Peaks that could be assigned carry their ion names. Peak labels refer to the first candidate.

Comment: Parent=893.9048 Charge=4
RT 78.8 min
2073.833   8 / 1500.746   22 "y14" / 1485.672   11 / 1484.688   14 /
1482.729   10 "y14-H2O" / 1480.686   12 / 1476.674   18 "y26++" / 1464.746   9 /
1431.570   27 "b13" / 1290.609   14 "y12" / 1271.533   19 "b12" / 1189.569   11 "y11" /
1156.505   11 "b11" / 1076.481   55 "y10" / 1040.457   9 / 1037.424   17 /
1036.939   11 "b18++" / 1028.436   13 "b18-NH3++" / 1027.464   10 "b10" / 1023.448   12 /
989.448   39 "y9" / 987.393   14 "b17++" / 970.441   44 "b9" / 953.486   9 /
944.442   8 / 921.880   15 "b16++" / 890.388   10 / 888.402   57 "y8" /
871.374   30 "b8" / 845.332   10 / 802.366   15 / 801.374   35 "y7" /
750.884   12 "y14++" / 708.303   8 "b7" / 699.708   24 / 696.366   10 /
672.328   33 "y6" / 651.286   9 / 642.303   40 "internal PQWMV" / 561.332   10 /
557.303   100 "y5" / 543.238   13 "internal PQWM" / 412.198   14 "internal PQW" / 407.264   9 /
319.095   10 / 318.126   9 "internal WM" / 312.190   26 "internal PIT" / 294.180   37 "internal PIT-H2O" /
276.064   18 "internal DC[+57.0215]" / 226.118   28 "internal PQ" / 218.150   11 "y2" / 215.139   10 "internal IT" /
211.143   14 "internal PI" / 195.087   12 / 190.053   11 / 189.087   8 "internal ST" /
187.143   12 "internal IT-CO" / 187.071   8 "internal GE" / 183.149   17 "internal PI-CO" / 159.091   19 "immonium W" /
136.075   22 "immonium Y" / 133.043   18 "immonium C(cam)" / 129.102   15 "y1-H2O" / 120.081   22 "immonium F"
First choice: KFC[+57.0215]AGGSYVGEDC[+57.0215]PQWMVPITISTSEDPNQAK
Certainty: almost certain
Formula: C154H234N40O52S3
Calculated mass: 3571.6058 Da
Precursor mass error: -4.4 ppm
Intensity explained: 80%
Source protein: Puromycin-sensitive aminopeptidase (NPEPPS, P55786)
Location: 525-556
Neutral mass: 3571.590 Da

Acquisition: Sampled organism(s): Homo sapiens. Sample conditions: extract: whole proteome; method: triplex SILAC (light/medium/heavy), basic reversed-phase fractionation, Q Exactive; silac mix: light lenalidomide 1 uM, medium lenalidomide 10 uM, heavy DMSO; fraction: 14. The digestion used trypsin. Peptides were fragmented with HCD.